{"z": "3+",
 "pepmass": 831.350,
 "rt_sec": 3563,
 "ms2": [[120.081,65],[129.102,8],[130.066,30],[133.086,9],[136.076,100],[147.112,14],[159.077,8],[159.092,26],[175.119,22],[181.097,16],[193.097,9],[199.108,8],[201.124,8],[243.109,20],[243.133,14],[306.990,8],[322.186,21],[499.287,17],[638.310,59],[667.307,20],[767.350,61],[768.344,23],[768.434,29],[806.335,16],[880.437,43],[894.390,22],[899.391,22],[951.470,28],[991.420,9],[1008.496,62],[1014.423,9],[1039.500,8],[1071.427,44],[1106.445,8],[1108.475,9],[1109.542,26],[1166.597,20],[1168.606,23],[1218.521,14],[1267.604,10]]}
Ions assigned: imm F (120.081) | int. SA (159.077) | imm W (159.092) | y1 (175.119) | int. LE (243.133) | y2 (322.186) | y5 (638.310) | y6 (767.350) | y7 (880.437) | y8 (951.470) | y9 (1008.496) | y10 (1109.542) | y12 (1267.604)
Rank 1: [Carbamyl]-QGQC[Carbamidomethyl]GSC[Carbamidomethyl]WAFSATGALEGQMFR (90%)
Modified residues: carbamylation on the N-terminus, carbamidomethylation on C4 and carbamidomethylation on C7
Molecular formula: C104H154N32O34S3
Theoretical neutral mass: 2491.0467 Da
Matched intensity: 46%
Cleavages seen: 9 of 21
Protein: Procathepsin L (CTSL, P07711)
Position in protein: 132-153
Observed mass: 2491.028 Da
Residues the ladder does not order: Q1-F10, S11-A12, G18-M20

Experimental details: Origin (species): Homo sapiens. Fragmentation technique: HCD.